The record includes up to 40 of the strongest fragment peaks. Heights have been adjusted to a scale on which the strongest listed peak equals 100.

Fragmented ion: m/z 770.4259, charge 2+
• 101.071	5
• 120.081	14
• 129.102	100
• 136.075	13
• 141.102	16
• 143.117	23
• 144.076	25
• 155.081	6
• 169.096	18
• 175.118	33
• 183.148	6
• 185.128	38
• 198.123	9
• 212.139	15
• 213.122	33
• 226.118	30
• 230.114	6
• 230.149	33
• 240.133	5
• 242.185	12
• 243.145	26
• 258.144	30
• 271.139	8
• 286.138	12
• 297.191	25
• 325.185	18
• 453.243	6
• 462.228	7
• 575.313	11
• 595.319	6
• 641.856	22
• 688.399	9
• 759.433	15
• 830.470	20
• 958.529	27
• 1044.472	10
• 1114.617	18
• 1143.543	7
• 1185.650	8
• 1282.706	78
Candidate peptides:
1) [Carbamidomethyl]-VTPAGVQAAILTADR	70%
Neutral mass: 1538.837 Da
Fragment matches:
175.118 → y1
462.228 → y4
575.313 → y5
688.399 → y6
759.433 → y7
830.470 → y8
958.529 → y9
1114.617 → y11
1185.650 → y12
1282.706 → y13
641.856 → y13^2
258.144 → b2
240.133 → b2-H2O
129.102 → a1
230.149 → a2
141.102 → internal-PA-CO
169.096 → internal-PA
185.128 → internal-AI
226.118 → internal-PAG
271.139 → internal-QAA
325.185 → internal-PAGV
453.243 → internal-PAGVQ
101.071 → imm. Q

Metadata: Proteins were digested with trypsin. How were the spectra acquired? On Q Exactive HF, using HCD.